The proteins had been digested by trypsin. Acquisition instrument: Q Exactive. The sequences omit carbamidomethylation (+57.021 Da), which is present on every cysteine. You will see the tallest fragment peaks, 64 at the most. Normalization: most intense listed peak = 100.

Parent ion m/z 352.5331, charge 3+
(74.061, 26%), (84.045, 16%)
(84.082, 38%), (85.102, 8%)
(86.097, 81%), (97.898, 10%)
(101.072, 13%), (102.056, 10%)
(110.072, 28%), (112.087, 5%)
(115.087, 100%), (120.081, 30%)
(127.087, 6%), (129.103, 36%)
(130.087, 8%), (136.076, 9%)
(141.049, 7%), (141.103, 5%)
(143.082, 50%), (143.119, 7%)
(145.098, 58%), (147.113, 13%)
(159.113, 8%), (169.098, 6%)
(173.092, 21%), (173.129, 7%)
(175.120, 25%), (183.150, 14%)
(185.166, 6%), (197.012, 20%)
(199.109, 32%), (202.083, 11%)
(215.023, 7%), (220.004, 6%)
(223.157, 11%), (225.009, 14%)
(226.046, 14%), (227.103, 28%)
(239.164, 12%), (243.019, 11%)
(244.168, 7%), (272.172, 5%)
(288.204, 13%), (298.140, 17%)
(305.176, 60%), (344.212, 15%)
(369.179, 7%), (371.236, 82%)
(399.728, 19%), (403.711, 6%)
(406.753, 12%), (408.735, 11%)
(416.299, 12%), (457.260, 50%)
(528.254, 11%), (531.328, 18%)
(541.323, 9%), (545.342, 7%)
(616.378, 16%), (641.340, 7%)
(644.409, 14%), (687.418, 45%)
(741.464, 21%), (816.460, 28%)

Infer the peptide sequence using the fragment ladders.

Since the precursor at m/z 352.5331 has charge 3+, its neutral mass is 1054.577 Da.

The y ladder begins at 19.018 (water plus a proton) and is read from the C-terminus:
y1 175.120: +156.102 = R
y2 288.204: +113.084 = L/I
y3 416.299: +128.095 = K
y4 545.342: +129.043 = E
y5 616.378: +71.036 = A
y6 687.418: +71.040 = A
y7 816.460: +129.042 = E
Last y -> MH+ (whole peptide): 239.12 = unidentified residues

b ions in order from the N-terminus, measured from a proton (1.007):
b2 143.082: +142.075 = maybe A + A
b4 369.179: +226.097 = a gap (could be E + P, in either order)

Between the cleavages of b 143.082 and y 816.460, by the precursor mass: 97.05 = P

That gives {142.075}PEAAEKLR; these steps do not settle the rest. Any L could be I.

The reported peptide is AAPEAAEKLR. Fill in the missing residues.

142.075 Da is AA, whose residues add up to 142.074.
The whole peptide comes to 1054.577 Da, against 1054.577 measured.

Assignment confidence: 0.99
What each peak is: immonium E-H2O at 84.045; immonium K-NH3 at 84.082; immonium L/I at 86.097; immonium E at 102.056; immonium R-NH3 at 112.087; a2+ at 115.087; b2+ at 143.082; y1+ at 175.120; y2+ at 288.204; APE internal at 298.140; y8+++ at 305.176; y6++ at 344.212; b4+ at 369.179; y7-H2O++ at 399.728; y7++ at 408.735; y3+ at 416.299; y8++ at 457.260; y4+ at 545.342; y5+ at 616.378; y6+ at 687.418; y7+ at 816.460